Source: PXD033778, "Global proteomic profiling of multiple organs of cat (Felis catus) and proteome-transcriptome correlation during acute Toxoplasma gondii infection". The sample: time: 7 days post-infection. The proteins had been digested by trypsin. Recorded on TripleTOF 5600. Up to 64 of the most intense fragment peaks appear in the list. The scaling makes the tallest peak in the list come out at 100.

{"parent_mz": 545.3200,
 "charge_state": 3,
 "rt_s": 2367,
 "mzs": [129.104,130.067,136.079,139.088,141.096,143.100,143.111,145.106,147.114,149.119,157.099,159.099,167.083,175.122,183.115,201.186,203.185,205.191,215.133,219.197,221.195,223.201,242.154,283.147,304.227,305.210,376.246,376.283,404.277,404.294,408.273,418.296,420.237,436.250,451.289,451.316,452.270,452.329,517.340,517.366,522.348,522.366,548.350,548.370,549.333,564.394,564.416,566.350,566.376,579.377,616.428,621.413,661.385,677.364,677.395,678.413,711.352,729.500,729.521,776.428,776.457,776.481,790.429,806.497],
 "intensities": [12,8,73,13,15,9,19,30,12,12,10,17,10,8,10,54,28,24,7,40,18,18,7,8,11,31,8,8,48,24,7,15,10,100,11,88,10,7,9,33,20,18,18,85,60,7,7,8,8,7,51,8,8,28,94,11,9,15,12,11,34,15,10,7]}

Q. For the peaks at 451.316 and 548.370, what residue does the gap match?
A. Gap 97.054: proline (P), residue mass 97.053.

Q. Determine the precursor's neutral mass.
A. Take the m/z, subtract 1.00728, multiply what remains by 3, and you get 1632.938 Da.

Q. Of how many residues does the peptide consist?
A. Length: 8 residues.

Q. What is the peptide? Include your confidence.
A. {"[+304.2054]-MIQVYFPK[+304.2054]": 0.99}

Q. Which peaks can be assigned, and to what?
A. 305.210 = tag ion, 436.250 = b1, 451.316 = y1, 548.370 = y2, 549.333 = b2, 677.395 = b3, 678.413 = y3-NH3, 776.457 = b4